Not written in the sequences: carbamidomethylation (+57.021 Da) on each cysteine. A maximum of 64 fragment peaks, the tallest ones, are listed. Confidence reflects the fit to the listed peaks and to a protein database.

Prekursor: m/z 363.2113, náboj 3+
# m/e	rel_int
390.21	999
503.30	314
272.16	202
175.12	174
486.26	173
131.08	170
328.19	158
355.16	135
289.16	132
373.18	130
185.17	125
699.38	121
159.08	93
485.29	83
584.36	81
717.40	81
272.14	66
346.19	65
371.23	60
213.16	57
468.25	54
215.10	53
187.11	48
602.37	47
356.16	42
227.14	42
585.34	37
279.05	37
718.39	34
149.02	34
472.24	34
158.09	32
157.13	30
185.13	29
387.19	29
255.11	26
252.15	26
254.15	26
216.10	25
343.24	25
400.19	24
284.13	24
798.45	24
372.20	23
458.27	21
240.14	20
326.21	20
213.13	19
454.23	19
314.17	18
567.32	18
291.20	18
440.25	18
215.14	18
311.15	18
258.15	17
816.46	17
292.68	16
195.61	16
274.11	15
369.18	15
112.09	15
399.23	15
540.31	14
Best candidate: SAIVDVLTNR
Posterior probability: 99%
Modified residues: none
Calculated monoisotopic mass: 1086.6033 Da
Mass error: +8.0 ppm
Cleavages seen: 8 of 9
Protein match: Annexin A9 (ANXA9, O76027)
Organism: Homo sapiens
Residues the ladder does not order: S1-A2
Fragment annotation: 390.21 y3, 503.30 y4, 272.16 b3, 175.12 y1, 486.26 b5, 131.08 a2, 328.19 internal IVD, 289.16 y2, 185.17 internal IV-CO, 699.38 y6-H2O, 159.08 b2, 485.29 y4-H2O, 584.36 y5-H2O, 717.40 y6, 272.14 y2-NH3, 371.23 b4, 213.16 internal IV, 468.25 b5-H2O, 215.10 internal VD, 187.11 internal VD-CO, 602.37 y5, 585.34 y5-NH3, 158.09 y1-NH3, 157.13 internal AI-CO, 185.13 internal AI, 252.15 y4++, 254.15 b3-H2O, 216.10 internal TN, 343.24 a4, 798.45 y7-H2O, 458.27 a5, 314.17 internal VDV, 567.32 b6-H2O, 215.14 internal LT, 816.46 y7, 292.68 y5-H2O++, 195.61 y3++, 112.09 R-NH3 immonium, 399.23 internal AIVD

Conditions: The sample analysed here came from Homo sapiens. Enzyme used for proteolysis: trypsin. Dissociation method: HCD.